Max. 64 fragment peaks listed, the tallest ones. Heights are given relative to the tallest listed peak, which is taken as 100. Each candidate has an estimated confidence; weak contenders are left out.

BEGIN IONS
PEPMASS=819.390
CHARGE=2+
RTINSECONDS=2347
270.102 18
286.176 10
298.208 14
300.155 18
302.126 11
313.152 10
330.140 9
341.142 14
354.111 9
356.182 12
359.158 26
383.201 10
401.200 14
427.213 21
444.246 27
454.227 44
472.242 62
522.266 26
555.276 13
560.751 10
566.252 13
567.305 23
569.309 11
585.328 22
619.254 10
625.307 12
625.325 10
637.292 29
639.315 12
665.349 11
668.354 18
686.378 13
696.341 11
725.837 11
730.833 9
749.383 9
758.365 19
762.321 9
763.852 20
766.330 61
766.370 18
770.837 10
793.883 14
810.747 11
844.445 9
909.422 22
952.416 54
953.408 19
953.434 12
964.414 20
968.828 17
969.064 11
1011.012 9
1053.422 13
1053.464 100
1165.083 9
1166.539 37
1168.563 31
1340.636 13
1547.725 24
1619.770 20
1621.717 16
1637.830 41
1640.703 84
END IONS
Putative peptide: IADTALTWEDRFEA, confident
Modifications: none | Elemental formula: C73H108N18O25 | Calculated monoisotopic mass: 1636.7733 Da | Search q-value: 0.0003 | Measured neutral mass: 1636.765 Da | Stretches of unproven order: I1-D3, R11-A14
Peak assignments:
y8	1053.464
b5	472.242
y6	766.330
y7	952.416
b5-H2O	454.227
y9	1166.539
y5	637.292
a5	444.246
int ADTA	359.158
y4	522.266
b6-H2O	567.305
b6	585.328
b7-H2O	668.354
b13-NH3²⁺	766.370
b3	300.155
b4	401.200
b7	686.378
int TAL	286.176

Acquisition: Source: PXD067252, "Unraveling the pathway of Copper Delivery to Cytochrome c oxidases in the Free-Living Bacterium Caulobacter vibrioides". Organism(s): Caulobacter vibrioides NA1000. Sample details: strain: NA1000; material: whole cells. Protease: trypsin. The instrument was timsTOF Pro.